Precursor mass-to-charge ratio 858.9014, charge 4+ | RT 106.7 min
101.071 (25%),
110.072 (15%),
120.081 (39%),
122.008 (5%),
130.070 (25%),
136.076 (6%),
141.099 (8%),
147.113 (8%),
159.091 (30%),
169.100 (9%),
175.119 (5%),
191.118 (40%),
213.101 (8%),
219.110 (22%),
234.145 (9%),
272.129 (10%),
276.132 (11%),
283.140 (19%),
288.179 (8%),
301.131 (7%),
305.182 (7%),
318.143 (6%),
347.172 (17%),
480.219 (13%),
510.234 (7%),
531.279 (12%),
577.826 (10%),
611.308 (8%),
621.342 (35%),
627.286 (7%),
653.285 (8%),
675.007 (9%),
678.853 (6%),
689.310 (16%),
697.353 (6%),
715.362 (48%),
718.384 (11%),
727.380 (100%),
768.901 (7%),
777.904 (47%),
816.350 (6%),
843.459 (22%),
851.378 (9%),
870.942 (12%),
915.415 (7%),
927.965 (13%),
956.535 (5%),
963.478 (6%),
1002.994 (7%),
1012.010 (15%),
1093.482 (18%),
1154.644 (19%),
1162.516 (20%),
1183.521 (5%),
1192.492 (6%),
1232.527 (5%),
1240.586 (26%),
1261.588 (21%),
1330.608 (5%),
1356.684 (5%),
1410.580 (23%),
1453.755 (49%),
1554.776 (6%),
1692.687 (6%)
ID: AFQYVETHGEVC[Methylthio]PANWTPDSPTIKPSPEASK, 99%
Modified residues: methylthio (MMTS) blocking on C12; Chemical formula: C152H226N38O49S2; Calculated mass: 3431.5802 Da; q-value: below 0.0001; Protein match: Thioredoxin-dependent peroxide reductase, mitochondrial (PRDX3, A0A8V0XEE4); Position in protein: 248-278; Protein's organism: Gallus gallus; Neutral mass: 3431.576 Da; Order not shown by the fragments: A1-F2, V5-E10, P21-T22, P25-S26, P27-E28
Assigned peaks: 101.071 = imm(Q), 110.072 = imm(H), 120.081 = imm(F), 136.076 = imm(Y), 147.113 = y1, 159.091 = imm(W), 191.118 = a2, 219.110 = b2, 234.145 = y2, 276.132 = FQ internal, 283.140 = PAN internal, 301.131 = NW internal, 305.182 = y3, 347.172 = b3, 480.219 = b8-17^2, 510.234 = b4, 531.279 = y5, 577.826 = y11^2, 611.308 = PDSPTI internal, 621.342 = y12^2, 675.007 = y19^3, 678.853 = y13^2, 697.353 = y7-18, 715.362 = y7, 718.384 = y14-18^2, 727.380 = y14^2, 768.901 = y15-18^2, 777.904 = y15^2, 843.459 = y8, 870.942 = y16^2, 927.965 = y17^2, 956.535 = y9, 963.478 = y18^2, 1002.994 = y19-18^2, 1012.010 = y19^2, 1154.644 = y11, 1162.516 = b10, 1261.588 = b11, 1356.684 = y13, 1410.580 = b12, 1453.755 = y14

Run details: The sample is from Gallus gallus. Sample conditions: strain: specific-pathogen-free White Leghorn; material: spleen; time: 4 days post-infection. Proteins were subjected to digestion with trypsin. The instrument used was Q Exactive.